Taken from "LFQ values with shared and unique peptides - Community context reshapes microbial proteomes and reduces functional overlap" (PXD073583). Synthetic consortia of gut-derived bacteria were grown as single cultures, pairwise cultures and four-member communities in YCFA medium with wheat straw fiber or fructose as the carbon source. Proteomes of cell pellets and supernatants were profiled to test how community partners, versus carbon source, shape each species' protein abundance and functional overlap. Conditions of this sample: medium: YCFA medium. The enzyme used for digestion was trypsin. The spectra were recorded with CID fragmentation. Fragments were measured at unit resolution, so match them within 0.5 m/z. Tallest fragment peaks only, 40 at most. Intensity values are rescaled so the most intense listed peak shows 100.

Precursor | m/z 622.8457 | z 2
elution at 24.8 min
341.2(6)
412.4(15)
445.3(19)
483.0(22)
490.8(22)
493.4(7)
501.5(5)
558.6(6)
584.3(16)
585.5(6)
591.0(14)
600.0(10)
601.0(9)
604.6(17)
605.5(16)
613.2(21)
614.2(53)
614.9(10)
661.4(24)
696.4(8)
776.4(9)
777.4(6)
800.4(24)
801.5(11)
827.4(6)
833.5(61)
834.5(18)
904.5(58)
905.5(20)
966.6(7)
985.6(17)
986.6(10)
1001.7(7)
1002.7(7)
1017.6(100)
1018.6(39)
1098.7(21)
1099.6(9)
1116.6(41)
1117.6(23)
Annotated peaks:
y4 445.3
y6 661.4
y7 776.4
y8 833.5
y9 904.5
y10 1017.6
y11 1116.6
b3 341.2
b4 412.4
b6 584.3
b8 800.4
b10 985.6
b10 2+ 493.4
b11 1098.7
parent-H2O 2+ 614.2
b6 iso1 585.5
y7 iso1 777.4
b8 iso1 801.5
y8 iso1 834.5
y9 iso1 905.5
b10 iso1 986.6
y10 iso1 1018.6
y11 iso1 1117.6
First choice: KVLAGDTDNALK, 99%
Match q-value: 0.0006 | Neutral mass: 1243.677 Da | Order not fixed by the main ion series: T7-D8, N9-A10